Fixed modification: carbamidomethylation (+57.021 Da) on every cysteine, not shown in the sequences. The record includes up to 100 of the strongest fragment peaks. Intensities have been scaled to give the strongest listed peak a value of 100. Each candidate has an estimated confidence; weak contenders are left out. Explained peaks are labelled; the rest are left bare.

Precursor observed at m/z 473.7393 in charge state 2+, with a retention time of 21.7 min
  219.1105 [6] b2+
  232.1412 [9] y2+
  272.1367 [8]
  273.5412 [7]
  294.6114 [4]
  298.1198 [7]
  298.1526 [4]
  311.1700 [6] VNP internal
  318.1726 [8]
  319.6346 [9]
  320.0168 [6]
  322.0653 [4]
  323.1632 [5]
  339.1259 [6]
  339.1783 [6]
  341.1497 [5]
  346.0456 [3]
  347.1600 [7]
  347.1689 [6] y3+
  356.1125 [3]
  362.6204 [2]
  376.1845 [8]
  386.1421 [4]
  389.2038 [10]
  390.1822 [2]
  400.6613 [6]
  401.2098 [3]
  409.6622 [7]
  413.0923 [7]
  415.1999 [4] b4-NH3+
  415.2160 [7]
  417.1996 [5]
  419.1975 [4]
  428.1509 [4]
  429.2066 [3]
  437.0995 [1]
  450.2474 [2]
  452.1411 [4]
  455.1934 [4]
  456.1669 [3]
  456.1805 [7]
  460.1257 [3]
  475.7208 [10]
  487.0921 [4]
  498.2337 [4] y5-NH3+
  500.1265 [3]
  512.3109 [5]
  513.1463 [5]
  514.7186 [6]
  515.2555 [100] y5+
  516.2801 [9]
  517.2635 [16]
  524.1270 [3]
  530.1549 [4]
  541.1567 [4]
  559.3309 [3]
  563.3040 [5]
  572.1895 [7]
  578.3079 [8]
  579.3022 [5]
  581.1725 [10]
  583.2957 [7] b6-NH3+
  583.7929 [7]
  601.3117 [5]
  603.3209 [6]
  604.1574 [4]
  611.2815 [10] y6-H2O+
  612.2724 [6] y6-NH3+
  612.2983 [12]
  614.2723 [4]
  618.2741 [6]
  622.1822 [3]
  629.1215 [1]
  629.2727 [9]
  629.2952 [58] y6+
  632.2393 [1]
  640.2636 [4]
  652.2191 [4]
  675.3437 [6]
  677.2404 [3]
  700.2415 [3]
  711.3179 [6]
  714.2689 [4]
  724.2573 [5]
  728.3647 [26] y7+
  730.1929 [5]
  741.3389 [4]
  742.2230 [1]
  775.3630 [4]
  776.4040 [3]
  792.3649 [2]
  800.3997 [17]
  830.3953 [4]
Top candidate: FAVNPADGR (0.98)
Elemental formula: C41H63N13O13
Calculated monoisotopic mass: 945.4668 Da
Backbone bonds with an ion: 5 of 8
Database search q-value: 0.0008
Protein's organism: Caulobacter vibrioides
Order taken from the database: F1-A2, P5-A6, G8-R9

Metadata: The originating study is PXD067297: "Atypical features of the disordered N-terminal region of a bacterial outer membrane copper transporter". The material is from Caulobacter vibrioides NA1000. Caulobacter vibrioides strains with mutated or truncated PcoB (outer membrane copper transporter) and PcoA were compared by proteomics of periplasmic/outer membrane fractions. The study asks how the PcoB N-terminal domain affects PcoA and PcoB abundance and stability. Sample details: strain: NA1000; medium: PYE. Proteolysis: trypsin. Run on timsTOF Pro.